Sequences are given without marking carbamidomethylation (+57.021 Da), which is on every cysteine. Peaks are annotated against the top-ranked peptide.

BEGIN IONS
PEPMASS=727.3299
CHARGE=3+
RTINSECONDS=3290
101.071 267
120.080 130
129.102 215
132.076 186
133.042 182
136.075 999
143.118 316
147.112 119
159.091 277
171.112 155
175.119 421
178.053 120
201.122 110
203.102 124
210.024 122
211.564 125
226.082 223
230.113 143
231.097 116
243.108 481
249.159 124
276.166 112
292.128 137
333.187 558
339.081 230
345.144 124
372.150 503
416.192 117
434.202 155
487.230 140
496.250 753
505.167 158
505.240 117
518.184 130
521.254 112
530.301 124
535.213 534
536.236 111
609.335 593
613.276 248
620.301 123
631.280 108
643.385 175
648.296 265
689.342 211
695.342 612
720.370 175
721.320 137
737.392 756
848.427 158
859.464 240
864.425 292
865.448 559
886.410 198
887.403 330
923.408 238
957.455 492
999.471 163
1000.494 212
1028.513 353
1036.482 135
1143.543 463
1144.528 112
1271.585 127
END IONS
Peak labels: 175.119: y1, 276.166: y2, 333.187: y3, 496.250: y4, 609.335: y5, 737.392: y6, 865.448: y7, 1028.513: y8, 1143.543: y9, 243.108: b2, 372.150: b3, 535.213: b4, 648.296: b5, 720.370: y6-NH3, 848.427: y7-NH3, 226.082: b2-NH3, 518.184: b4-NH3, 620.301: a5, 721.320: precursor-H2O(3+), 230.113: int. TQ, 292.128: int. YQ, 345.144: int. TQD, 505.167: int. CTQD, 101.071: immonium Q, 133.042: immonium C(cam), 136.075: immonium Y, 1144.528: y9 isotope
Candidates:
1. NQEYICTQDYQQLYGTR | 99%
Mods: only the fixed ones
Molecular formula: C93H138N26O33S
Monoisotopic mass: 2178.9640 Da
Mass error: +1.8 ppm
Bonds covered: 13 of 16
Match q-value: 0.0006
Residues the ladder does not order: N1-Q2, C6-Q8

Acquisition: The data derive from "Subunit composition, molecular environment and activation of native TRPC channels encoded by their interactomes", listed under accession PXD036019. The study's record names Mus musculus and Rattus norvegicus. Proteins were cut into peptides with trypsin.